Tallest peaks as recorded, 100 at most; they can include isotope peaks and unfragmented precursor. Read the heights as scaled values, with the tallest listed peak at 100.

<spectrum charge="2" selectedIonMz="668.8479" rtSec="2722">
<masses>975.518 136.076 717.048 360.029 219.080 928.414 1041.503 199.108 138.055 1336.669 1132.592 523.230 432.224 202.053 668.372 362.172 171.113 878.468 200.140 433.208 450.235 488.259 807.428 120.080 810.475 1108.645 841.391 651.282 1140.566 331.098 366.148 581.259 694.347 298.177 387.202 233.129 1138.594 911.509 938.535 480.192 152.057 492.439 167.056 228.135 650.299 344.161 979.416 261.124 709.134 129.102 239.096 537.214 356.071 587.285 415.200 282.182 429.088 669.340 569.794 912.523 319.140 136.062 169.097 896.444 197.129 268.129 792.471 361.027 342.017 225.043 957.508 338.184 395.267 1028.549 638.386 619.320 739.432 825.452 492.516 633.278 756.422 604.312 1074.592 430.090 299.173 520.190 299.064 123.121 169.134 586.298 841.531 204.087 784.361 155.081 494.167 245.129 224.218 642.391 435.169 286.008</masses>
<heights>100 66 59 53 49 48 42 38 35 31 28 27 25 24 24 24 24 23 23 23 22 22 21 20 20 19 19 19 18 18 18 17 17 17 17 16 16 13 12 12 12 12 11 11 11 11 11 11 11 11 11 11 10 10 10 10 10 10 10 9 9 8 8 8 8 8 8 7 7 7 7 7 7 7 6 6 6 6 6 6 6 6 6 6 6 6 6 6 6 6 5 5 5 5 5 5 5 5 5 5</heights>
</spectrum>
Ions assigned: 581.259 [y5] | 694.347 [y6 +I] | 807.428 [y7 +L] | 878.468 [y8 +A] | 975.518 [y9 +P] | 488.259 [y9^2] | 1138.594 [y10 +Y] | 569.794 [y10^2] | 199.108 [b2 +TP] | 362.172 [b3 +Y] | 756.422 [b7] | 219.080 [y2-18] | 957.508 [y9-18] | 344.161 [b3-18] | 171.113 [a2] | 282.182 [int. PAL] | 395.267 [int. PALI] | 638.386 [int. PALIKD] | 136.076 [immonium Y]
ID: TPYPALIKDTAM(ox)
Conf.: confident, 99%
PTMs: oxidation on M12
Precursor mass error: +5.1 ppm
Share of listed intensity explained: 30%
Cleavages seen: 6 of 11
Observed mass: 1335.681 Da

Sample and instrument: Organism: Homo sapiens. Conditions of this sample: strain: C1R.B*35:01; material: B-lymphoblastoid cells; genotype: transfected with HLA-B*35:01; treatment: uninfected; extract: HLA class I peptides immunopurified with W6/32 antibody; fraction: pool 2. Keep in mind that nobody digested this sample with a protease before measuring it. The measurements were made on Q Exactive.